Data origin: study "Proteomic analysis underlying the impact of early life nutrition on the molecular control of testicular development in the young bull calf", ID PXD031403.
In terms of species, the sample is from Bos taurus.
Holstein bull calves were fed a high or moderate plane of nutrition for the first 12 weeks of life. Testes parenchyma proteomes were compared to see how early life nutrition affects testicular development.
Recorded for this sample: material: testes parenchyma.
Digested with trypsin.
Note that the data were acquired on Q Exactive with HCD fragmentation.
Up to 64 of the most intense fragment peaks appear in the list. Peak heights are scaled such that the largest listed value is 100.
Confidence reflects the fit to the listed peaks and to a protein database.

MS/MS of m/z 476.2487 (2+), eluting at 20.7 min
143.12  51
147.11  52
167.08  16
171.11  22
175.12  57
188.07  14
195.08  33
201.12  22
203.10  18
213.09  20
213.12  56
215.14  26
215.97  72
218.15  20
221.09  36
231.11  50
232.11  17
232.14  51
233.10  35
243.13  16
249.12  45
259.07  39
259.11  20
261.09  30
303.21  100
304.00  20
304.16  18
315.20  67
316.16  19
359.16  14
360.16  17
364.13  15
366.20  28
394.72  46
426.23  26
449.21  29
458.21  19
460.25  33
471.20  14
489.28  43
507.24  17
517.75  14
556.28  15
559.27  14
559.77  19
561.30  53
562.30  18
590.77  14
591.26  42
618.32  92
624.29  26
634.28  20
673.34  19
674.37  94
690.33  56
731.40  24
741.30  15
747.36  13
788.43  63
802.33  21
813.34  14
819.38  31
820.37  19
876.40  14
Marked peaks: 175.12: y1 +R; 303.21: y2 +K; 489.28: y4 +AD; 618.32: y5 +E; 731.40: y6 +I; 366.20: y6++; 788.43: y7 +G; 394.72: y7++; 221.09: b2 +YG; 316.16: b3-H2O
Match: YGIEADKR, near certain, 99%
Calculated monoisotopic mass: 950.4821 Da
Precursor error: +0.7 ppm
Order not fixed by the main ion series: A5-D6